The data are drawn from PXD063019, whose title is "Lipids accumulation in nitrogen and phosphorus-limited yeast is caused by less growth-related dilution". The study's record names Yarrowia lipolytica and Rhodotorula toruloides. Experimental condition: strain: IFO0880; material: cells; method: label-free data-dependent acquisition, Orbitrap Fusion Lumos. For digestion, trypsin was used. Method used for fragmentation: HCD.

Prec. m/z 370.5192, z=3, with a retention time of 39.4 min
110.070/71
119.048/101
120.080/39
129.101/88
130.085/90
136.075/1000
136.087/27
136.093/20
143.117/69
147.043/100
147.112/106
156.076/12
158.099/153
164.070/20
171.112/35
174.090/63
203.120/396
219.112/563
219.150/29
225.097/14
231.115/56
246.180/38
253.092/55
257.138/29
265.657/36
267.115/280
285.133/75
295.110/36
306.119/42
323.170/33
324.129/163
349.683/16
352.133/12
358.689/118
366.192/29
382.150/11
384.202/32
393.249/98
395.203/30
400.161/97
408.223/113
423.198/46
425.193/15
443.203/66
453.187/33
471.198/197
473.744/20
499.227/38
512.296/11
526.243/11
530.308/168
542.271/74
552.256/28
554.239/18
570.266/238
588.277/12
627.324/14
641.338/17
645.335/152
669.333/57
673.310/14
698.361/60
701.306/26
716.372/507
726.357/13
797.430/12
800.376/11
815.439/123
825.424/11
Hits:
#1 YMVADHFVK (99%)
Calculated monoisotopic mass: 1108.5376 Da | Explained intensity: 71% | Bonds covered: 8 of 8 | Measured neutral mass: 1108.536 Da | Order not shown by the fragments: none
Assignments: 110.070 Imm-H | 120.080 Imm-F | 129.101 y1-H2O | 130.085 y1-NH3 | 136.075 Imm-Y | 143.117 int(VA-CO) | 147.112 y1 | 171.112 int(VA) | 203.120 int(MV-CO) | 225.097 int(DH-CO) | 231.115 int(MV) | 246.180 y2 | 253.092 int(DH) | 257.138 int(HF-CO) | 265.657 y4++ | 267.115 a2 | 285.133 int(HF) | 295.110 b2 | 323.170 y5++ | 324.129 int(ADH) | 349.683 y6-H2O++ | 358.689 y6++ | 384.202 int(HFV) | 393.249 y3 | 400.161 int(DHF) | 408.223 y7++ | 423.198 int(VADH) | 471.198 int(ADHF) | 473.744 y8++ | 499.227 int(DHFV) | 512.296 y4-H2O | 530.308 y4 | 627.324 y5-H2O | 645.335 y5 | 698.361 y6-H2O | 716.372 y6 | 797.430 y7-H2O | 815.439 y7